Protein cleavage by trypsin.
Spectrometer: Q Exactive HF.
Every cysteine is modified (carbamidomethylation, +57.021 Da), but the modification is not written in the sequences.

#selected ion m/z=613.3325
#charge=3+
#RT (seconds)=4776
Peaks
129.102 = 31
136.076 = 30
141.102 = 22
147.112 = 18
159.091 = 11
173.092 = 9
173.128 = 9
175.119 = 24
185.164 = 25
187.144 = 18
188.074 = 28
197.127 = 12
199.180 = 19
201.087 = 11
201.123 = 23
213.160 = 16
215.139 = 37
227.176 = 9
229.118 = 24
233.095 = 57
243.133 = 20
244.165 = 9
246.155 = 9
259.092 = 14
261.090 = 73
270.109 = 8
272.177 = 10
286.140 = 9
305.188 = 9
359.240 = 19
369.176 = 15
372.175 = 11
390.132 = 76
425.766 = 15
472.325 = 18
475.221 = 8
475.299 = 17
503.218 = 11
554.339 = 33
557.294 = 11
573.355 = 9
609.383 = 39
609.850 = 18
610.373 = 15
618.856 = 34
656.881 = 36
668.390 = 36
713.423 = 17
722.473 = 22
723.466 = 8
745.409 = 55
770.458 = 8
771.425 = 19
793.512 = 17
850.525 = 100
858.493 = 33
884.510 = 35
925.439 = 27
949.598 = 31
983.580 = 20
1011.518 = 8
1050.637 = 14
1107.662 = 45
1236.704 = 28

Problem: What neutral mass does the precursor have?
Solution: From (m/z − 1.00728) × 3 we get 1836.976 Da.

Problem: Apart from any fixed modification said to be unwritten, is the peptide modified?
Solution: The answer is no.

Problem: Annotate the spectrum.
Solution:
mz,ion
175.119,y1
246.155,y2
359.240,y3
472.325,y4
609.383,y5
722.473,y6
850.525,y8
425.766,y8++
949.598,y9
475.299,y9++
1050.637,y10
1107.662,y11
554.339,y11++
1236.704,y12
618.856,y12++
668.390,y13++
261.090,b2
390.132,b3
503.218,b4
609.850,y12-H2O++
233.095,a2
475.221,a4
173.128,int TV-CO
185.164,int IV-CO
199.180,int IL-CO
201.123,int TV
213.160,int IV
215.139,int EI-CO
227.176,int IL
229.118,int VE
243.133,int EI
259.092,int EE
286.140,int VEG
372.175,int EEI

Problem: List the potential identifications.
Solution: MEEIVEGTVGALHILAR (99%)

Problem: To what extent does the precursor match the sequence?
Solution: The theoretical value, m/z 613.3329, yields a relative error of -0.6 ppm.

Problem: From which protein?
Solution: Armadillo segment polarity protein (100119214, A0A7M7QX19), residues 589 to 605.

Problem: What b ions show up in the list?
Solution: b2, b3 and b4.

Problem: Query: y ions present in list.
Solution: y1, y2, y3, y4, y5, y6, y8, y9, y10, y11, y12 and y13.